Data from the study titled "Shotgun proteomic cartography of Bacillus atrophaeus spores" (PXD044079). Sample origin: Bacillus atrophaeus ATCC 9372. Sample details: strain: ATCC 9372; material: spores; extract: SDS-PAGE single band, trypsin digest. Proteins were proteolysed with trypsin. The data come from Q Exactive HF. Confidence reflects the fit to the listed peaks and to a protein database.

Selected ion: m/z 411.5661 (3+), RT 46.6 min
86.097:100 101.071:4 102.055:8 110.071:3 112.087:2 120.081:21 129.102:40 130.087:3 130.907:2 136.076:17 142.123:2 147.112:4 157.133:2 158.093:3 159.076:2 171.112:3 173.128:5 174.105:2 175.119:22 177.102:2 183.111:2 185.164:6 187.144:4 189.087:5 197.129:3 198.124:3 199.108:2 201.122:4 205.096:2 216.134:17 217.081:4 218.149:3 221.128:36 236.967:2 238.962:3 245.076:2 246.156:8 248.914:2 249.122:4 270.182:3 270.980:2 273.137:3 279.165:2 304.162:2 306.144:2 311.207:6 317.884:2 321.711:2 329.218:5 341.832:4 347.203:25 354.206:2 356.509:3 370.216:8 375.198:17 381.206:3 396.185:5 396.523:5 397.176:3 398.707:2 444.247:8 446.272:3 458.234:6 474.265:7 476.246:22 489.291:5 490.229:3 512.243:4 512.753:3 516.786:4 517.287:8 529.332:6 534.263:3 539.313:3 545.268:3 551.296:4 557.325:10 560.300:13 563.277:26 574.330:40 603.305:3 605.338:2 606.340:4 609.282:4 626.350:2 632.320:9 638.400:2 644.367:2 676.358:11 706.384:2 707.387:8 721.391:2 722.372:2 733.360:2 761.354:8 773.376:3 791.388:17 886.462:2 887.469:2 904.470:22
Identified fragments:
86.097: imm(L/I)
563.277: y5
347.203: y3
476.246: y4
904.470: y8
175.119: y1
216.134: internal SK
791.388: y7
560.300: y10^2
676.358: y6
557.325: b5
102.055: imm(E)
246.156: y2
370.216: b7-H2O^2
444.247: internal SKLD
529.332: a5
311.207: b3-H2O
458.234: y4-H2O
329.218: b3
173.128: a2
189.087: internal SE-CO
516.786: y9^2
201.122: b2
551.296: y10-H2O^2
217.081: internal SE
273.137: y5-H2O^2
545.268: y5-H2O
773.376: y7-H2O
198.124: internal SK-H2O
539.313: b5-H2O
158.093: y1-NH3
887.469: y8-H2O 13C
183.111: b2-H2O
174.105: y3^2
112.087: imm(R-NH3)
279.165: b5^2
886.462: y8-H2O
Peptide candidates:
- ISKLDLSETAR: very high, 99%
Intensity explained: 52%
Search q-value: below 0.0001
Taxon: Bacillus atrophaeus